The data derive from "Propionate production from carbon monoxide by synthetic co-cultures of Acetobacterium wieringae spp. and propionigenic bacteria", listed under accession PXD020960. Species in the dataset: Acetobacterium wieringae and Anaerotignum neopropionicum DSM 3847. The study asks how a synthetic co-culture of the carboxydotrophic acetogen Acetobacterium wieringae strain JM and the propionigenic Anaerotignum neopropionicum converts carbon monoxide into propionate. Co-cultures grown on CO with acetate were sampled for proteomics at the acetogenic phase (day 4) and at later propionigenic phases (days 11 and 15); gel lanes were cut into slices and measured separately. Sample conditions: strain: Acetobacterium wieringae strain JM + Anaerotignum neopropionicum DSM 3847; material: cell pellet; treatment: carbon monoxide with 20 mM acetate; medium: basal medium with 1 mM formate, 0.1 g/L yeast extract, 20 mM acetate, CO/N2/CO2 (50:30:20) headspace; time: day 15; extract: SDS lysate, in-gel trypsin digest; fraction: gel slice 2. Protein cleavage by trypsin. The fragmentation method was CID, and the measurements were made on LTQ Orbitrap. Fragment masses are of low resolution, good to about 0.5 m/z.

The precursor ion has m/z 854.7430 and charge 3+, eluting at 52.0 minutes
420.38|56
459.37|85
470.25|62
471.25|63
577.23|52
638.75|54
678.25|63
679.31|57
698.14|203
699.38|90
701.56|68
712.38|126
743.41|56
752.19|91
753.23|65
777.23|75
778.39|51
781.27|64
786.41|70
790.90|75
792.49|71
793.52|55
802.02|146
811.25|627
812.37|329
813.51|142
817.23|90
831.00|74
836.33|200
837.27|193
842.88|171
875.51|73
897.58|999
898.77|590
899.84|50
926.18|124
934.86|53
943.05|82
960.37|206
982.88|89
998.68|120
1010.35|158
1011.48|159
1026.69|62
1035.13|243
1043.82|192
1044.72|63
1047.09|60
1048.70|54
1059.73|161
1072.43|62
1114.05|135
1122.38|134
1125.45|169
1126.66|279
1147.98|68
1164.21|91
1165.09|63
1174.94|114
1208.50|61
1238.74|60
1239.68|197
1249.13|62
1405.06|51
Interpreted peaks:
420.38  y4
712.38  y6 +YE
960.37  y8 +FT
1059.73  y9 +V
943.05  y18²⁺
1174.94  y22²⁺
678.25  b6
836.33  b8 +GT
752.19  b15²⁺
802.02  b16²⁺ +V
875.51  b17²⁺ +F
926.18  b18²⁺ +T
1122.38  b21²⁺ +YET
1208.50  b23²⁺ +TA
1035.13  y20-H2O²⁺
743.41  b15-H2O²⁺
998.68  b19-H2O²⁺
1164.21  b22-H2O²⁺
ID: DVNFSDGTPLTAADVVFTYETTAK (highly likely)
Monoisotopic mass: 2561.2173 Da
Bond coverage: 10 of 23
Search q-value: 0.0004
From protein: ABC transporter substrate-binding protein (FXB42_09930, A0A5D0WKR7)
Position in protein: 102-125
Taxon: Acetobacterium wieringae
Precursor neutral mass: 2561.207 Da